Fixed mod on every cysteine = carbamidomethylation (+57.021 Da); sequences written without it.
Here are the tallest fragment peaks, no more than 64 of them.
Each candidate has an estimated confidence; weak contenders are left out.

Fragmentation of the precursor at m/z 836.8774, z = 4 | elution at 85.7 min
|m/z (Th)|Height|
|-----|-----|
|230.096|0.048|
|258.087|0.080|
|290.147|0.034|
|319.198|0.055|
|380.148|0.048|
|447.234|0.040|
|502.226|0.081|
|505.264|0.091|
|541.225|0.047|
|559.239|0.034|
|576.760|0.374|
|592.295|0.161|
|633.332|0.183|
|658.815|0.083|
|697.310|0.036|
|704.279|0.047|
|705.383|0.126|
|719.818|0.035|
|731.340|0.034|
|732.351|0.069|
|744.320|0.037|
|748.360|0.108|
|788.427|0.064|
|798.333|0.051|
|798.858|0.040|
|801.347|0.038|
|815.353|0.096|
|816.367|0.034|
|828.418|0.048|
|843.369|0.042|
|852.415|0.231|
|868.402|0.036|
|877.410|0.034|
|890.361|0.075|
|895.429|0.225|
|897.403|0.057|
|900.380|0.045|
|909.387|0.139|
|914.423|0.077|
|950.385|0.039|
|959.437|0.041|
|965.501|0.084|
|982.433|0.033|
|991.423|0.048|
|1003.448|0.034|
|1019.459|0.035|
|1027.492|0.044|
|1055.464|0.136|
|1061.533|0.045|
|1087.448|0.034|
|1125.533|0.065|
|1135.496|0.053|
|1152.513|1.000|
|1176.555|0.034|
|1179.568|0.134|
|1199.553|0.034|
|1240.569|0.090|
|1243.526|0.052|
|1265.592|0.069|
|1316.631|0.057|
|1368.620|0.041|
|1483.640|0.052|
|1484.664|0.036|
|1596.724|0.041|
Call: GM[+15.9949]QELGVHPDQETYTDYVIPCFDSVNSAR (highly likely)
Modified residues: oxidation on M2 | Elemental formula: C143H214N38O51S2 | Theoretical neutral mass: 3343.4762 Da | Precursor error: +1.3 ppm | Matched intensity: 46% | Backbone bonds with an ion: 12 of 28 | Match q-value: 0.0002 | Protein: Leucine-rich PPR motif-containing protein, mitochondrial (LRPPRC, P42704) | Residues: 464-492
Identified fragments: 447.234 y_4 | 633.332 y_6 | 748.360 y_7 | 895.429 y_8 | 1055.464 y_9 | 1152.513 y_10 | 576.760 y_10^2 | 1265.592 y_11 | 731.340 b_7 | 868.402 b_8 | 719.818 b_13^2 | 801.347 b_14^2 | 909.387 b_16^2 | 877.410 y_8-18 | 900.380 b_16-18^2 | 380.148 internal-YTD
Likely co-fragmented peptide: AEGSDVANAVLDGADCIM[+15.9949]LSGETAK/3 at m/z 837.38, with 319.198 y_3 | 505.264 y_5 | 559.239 b_6 | 592.295 y_6 | 705.383 y_7 | 744.320 b_8 | 815.353 b_9 | 852.415 y_8 | 914.423 b_10 | 965.501 y_9 | 1125.533 y_10 | 1199.553 b_13 | 1368.620 y_13 | 1483.640 y_14 | 1596.724 y_15

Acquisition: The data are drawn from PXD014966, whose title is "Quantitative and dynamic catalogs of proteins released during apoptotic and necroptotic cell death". Material from Homo sapiens was analysed. Recorded for this sample: time: 7 h; method: label-free. The peptides come from proteins digested with trypsin. The peptide ions were fragmented by HCD.